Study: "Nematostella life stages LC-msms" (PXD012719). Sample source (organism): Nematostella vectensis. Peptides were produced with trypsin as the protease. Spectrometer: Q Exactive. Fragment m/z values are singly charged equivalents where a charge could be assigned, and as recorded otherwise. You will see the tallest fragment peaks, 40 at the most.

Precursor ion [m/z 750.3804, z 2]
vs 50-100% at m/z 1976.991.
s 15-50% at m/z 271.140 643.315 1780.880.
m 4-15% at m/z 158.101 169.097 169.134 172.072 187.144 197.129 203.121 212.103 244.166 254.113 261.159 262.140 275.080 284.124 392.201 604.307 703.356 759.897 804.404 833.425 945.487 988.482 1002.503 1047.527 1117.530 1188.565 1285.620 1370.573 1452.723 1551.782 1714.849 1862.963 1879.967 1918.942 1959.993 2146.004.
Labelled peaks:
m/z 945.487: y7
m/z 1002.503: y8 +G
m/z 1117.530: y9 +D
m/z 1188.565: y10 +A
m/z 1285.620: y11 +P
m/z 643.315: y11 2+
m/z 197.129: b2-H2O
m/z 187.144: a2
m/z 284.124: internal PAD
Top hit: TIPADGPYFVYTR, high, 90%
Modifications: none; Molecular formula: C71H102N16O20; Precursor mass error: +0.4 ppm; Explained intensity: 25%; Cleavages seen: 5 of 12; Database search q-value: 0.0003; Protein: Aldehyde dehydrogenase domain-containing protein (NEMVEDRAFT_v1g181421, A7RSB4); Residues: 138-150; Taxon: Nematostella vectensis; Observed mass: 1498.746 Da; Stretches of unproven order: T1-I2, P7-R13